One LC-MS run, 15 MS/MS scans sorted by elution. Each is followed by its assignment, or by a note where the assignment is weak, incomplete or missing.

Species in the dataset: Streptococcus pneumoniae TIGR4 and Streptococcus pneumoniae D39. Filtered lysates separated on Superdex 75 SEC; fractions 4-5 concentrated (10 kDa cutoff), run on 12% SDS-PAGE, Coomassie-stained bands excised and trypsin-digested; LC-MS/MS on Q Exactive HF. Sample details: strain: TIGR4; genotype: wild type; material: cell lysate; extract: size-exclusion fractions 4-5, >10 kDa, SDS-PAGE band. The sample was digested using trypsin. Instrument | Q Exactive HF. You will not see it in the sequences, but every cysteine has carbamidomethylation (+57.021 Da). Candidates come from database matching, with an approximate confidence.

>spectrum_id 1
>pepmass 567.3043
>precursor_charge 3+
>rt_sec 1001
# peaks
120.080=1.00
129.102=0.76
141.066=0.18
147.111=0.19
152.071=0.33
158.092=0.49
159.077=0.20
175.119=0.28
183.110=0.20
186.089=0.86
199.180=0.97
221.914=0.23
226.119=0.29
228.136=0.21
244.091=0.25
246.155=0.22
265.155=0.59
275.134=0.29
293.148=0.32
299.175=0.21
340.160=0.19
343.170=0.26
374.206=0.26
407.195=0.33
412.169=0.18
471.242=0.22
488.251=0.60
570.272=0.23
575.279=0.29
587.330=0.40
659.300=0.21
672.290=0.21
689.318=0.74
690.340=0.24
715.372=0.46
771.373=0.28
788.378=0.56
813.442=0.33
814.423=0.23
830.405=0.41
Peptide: LLNKDQTVVNENANK [90%]
What each peak is: y1 = 147.111; y5 = 575.279; y6 = 689.318; y7 = 788.378; b7 = 813.442; y1-H2O = 129.102; y6-NH3 = 672.290; y7-NH3 = 771.373; a2 = 199.180

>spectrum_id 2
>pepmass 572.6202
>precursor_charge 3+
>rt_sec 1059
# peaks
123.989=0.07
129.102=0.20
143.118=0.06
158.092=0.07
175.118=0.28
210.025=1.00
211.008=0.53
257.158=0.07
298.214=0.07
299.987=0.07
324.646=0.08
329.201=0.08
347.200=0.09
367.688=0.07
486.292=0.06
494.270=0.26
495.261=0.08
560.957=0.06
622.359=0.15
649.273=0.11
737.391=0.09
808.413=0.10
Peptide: QHRDEIEADKFATR [90%]
What each peak is: y1 = 175.118; y3 = 347.200; y4 = 494.270; y5 = 622.359; y6 = 737.391; y7 = 808.413; y1-NH3 = 158.092; b5-NH3 = 649.273; b5-H2O 2+ = 324.646

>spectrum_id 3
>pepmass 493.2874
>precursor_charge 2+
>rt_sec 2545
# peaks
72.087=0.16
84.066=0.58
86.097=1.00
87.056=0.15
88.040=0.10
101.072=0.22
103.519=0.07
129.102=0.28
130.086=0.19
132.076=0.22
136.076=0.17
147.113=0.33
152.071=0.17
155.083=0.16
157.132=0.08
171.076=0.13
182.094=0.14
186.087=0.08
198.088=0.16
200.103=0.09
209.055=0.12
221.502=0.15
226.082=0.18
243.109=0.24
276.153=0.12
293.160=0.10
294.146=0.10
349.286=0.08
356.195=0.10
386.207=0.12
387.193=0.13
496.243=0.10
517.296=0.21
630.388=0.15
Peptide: NQLLLQEK [99%]
What each peak is: y1 = 147.113; y2 = 276.153; y4 = 517.296; y5 = 630.388; b2 = 243.109; b3 = 356.195; y1-H2O = 129.102; y1-NH3 = 130.086; y3-H2O = 386.207; y3-NH3 = 387.193; b2-NH3 = 226.082; a1 = 87.056; imm(L/I) = 86.097; imm(Q) = 101.072

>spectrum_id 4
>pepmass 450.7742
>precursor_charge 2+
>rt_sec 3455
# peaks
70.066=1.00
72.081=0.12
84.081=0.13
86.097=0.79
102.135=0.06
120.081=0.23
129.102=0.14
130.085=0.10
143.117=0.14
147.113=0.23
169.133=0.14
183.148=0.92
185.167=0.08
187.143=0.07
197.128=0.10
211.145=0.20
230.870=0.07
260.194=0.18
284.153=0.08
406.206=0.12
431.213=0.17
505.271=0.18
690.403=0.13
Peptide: PITSLEIK [90%]
What each peak is: y1 = 147.113; y2 = 260.194; y6 = 690.403; b2 = 211.145; y1-H2O = 129.102; y1-NH3 = 130.085; a2 = 183.148; int(TSLE) = 431.213; imm(P) = 70.066; imm(K-NH3) = 84.081; imm(L/I) = 86.097

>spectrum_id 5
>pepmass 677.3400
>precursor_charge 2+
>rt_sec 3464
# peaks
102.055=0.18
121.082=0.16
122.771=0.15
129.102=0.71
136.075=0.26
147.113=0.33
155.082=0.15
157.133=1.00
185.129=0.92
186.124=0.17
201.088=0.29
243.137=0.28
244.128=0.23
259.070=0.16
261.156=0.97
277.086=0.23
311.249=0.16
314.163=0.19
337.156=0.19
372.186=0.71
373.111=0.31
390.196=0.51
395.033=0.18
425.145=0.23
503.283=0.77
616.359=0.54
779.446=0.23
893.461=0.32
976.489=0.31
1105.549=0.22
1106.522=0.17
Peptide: IAEM(+15.99)NYLLENK [99%]
What each peak is: y1 = 147.113; y2 = 261.156; y3 = 390.196; y4 = 503.283; y5 = 616.359; y7 = 893.461; b2 = 185.129; y1-H2O = 129.102; y2-NH3 = 244.128; y3-H2O = 372.186; y9-CH4SO = 1105.549; a2 = 157.133; int(AE) = 201.088; int(EM(+15.99)) = 277.086; int(M(+15.99)NY) = 425.145; imm(E) = 102.055; imm(Y) = 136.075

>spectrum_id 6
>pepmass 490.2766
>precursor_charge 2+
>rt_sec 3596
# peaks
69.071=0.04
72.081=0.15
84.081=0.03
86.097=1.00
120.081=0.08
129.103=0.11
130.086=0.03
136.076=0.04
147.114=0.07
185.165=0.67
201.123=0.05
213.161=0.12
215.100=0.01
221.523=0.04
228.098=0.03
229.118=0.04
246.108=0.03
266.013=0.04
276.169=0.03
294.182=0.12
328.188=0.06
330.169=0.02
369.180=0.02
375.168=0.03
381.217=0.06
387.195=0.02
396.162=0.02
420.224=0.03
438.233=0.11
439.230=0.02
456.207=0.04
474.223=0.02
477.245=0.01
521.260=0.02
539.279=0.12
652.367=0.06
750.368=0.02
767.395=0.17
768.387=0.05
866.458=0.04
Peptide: IVDLTGSFK [99%]
What each peak is: y1 = 147.114; y2 = 294.182; y3 = 381.217; y4 = 438.233; y5 = 539.279; y6 = 652.367; y7 = 767.395; y8 = 866.458; b2 = 213.161; b3 = 328.188; y1-H2O = 129.103; y1-NH3 = 130.086; y2-H2O = 276.169; y4-H2O = 420.224; y7-NH3 = 750.368; a2 = 185.165; int(DL-CO) = 201.123; int(TGS-H2O) = 228.098; int(DL) = 229.118; int(TGS) = 246.108; int(DLT) = 330.169; imm(V) = 72.081; imm(K-NH3) = 84.081; imm(L/I) = 86.097; imm(F) = 120.081

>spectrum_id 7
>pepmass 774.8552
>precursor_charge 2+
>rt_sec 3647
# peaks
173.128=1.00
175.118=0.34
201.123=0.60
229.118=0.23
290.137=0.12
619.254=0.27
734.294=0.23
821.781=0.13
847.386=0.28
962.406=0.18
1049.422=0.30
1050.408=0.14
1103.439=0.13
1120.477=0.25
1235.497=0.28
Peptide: SIIDASDIDEAEDR [99%]
What each peak is: y1 = 175.118; y6 = 734.294; y7 = 847.386; y8 = 962.406; y9 = 1049.422; y10 = 1120.477; y11 = 1235.497; b2 = 201.123; y10-NH3 = 1103.439; a2 = 173.128; int(ID) = 229.118

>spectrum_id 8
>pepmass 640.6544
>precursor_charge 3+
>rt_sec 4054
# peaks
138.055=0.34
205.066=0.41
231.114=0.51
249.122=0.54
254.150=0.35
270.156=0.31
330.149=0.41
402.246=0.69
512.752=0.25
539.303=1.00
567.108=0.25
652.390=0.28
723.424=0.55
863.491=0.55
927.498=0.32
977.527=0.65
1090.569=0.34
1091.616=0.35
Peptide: EFAM(+15.99)GTILNGM(+15.99)ALHGGLR [90%]
What each peak is: y4 = 402.246; y5 = 539.303; y5 2+ = 270.156; y6 = 652.390; y7 = 723.424; y10-CH4SO = 977.527; y10-NH3 2+ = 512.752; b3-H2O = 330.149; a2 = 249.122; int(M(+15.99)G) = 205.066

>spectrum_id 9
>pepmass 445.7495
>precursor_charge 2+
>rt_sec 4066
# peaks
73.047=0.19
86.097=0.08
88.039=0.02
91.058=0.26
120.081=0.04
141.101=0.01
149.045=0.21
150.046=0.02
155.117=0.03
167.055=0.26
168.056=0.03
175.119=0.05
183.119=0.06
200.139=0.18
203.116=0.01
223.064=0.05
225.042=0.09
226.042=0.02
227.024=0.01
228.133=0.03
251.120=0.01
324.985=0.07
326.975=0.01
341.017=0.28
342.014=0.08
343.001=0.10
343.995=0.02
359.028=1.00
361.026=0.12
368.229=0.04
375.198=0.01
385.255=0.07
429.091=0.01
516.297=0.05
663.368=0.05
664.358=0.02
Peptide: NLFMPIR [98%]
What each peak is: y1 = 175.119; y3 = 385.255; y4 = 516.297; y5 = 663.368; b2 = 228.133; b3 = 375.198; y3-NH3 = 368.229; a2 = 200.139; imm(L/I) = 86.097; imm(F) = 120.081

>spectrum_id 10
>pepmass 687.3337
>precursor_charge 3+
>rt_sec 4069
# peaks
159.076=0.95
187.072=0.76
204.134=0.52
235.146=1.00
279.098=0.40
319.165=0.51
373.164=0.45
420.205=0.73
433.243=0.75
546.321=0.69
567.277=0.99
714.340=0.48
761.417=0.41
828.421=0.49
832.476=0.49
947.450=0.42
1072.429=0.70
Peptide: YVSDLGLSDYDASQLTANK [60%]
What each peak is: y4 = 433.243; y5 = 546.321; y7 = 761.417; a2 = 235.146

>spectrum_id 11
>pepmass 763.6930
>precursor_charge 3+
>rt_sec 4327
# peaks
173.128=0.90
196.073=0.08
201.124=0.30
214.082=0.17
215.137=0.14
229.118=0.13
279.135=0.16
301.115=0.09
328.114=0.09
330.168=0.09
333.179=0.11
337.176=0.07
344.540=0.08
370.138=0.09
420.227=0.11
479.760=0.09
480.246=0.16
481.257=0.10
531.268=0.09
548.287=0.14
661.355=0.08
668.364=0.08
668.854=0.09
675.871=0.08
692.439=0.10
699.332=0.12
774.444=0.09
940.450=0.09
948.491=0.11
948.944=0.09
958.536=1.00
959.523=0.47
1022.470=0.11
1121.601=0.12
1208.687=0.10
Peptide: TVETDIDTAKEM(+15.99)GAM(+15.99)ALFGEK [60%]
What each peak is: y3 = 333.179; y4 = 480.246; b2 = 201.124; b3 = 330.168; y13-NH3 2+ = 699.332; a2 = 173.128

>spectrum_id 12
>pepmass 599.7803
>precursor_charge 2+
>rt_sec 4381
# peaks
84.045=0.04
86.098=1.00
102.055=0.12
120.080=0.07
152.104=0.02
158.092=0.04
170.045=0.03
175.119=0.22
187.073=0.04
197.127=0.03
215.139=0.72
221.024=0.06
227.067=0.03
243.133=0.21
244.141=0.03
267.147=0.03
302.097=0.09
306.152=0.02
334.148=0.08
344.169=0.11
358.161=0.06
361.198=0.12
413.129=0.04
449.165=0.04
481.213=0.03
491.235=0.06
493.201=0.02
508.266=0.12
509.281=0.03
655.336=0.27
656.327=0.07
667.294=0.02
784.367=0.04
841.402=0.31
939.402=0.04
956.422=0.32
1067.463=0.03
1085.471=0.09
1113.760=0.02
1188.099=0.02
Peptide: LEDGEFFWR [99%]
What each peak is: y1 = 175.119; y2 = 361.198; y3 = 508.266; y4 = 655.336; y5 = 784.367; y6 = 841.402; y7 = 956.422; y8 = 1085.471; b2 = 243.133; b3 = 358.161; y1-NH3 = 158.092; y2-NH3 = 344.169; y3-NH3 = 491.235; y7-NH3 = 939.402; y8-H2O = 1067.463; a2 = 215.139; int(GE) = 187.073; int(EDG) = 302.097; int(DGEF) = 449.165; imm(E-H2O) = 84.045; imm(L/I) = 86.098; imm(E) = 102.055; imm(F) = 120.080

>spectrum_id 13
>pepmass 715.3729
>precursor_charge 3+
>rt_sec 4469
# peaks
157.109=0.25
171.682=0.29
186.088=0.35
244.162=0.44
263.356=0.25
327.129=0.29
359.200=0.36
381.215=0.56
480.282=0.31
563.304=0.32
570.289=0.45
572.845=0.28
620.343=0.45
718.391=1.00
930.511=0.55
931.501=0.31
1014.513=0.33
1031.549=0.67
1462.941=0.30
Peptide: ANEMGIPSLTVTNVPGSTLSR [90%]
What each peak is: y5 = 563.304; y6 = 620.343; y7 2+ = 359.200; y9 = 930.511; y10 = 1031.549; b2 = 186.088; b10 = 1014.513; y1-H2O = 157.109

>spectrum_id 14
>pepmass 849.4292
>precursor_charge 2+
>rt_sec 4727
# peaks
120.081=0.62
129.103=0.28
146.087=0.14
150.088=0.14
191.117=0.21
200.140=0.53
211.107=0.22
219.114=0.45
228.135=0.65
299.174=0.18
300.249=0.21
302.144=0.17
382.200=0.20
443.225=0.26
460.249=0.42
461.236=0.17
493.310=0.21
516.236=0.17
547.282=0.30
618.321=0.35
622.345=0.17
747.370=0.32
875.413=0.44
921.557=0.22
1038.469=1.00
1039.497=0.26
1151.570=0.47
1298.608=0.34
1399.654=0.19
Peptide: NLATFLYQEASPSTR [99%]
What each peak is: y4 = 460.249; y6 = 618.321; y7 = 747.370; y8 = 875.413; y9 = 1038.469; b2 = 228.135; b3 = 299.174; b5 = 547.282; b10 = 1151.570; y4-NH3 = 443.225; b2-NH3 = 211.107; a2 = 200.140; imm(F) = 120.081

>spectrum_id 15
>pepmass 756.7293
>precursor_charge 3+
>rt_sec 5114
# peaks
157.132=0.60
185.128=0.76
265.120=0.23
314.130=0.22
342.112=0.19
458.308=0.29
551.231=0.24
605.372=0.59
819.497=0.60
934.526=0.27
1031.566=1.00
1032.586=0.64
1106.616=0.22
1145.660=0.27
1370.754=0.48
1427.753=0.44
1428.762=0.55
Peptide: IAVSGEM(+15.99)HGPELPDTIFLLGR [90%]
What each peak is: y4 = 458.308; y5 = 605.372; y7 = 819.497; y8 = 934.526; y9 = 1031.566; y12 = 1370.754; y13 = 1427.753; b2 = 185.128; a2 = 157.132; int(PDT) = 314.130; y13 isotope = 1428.762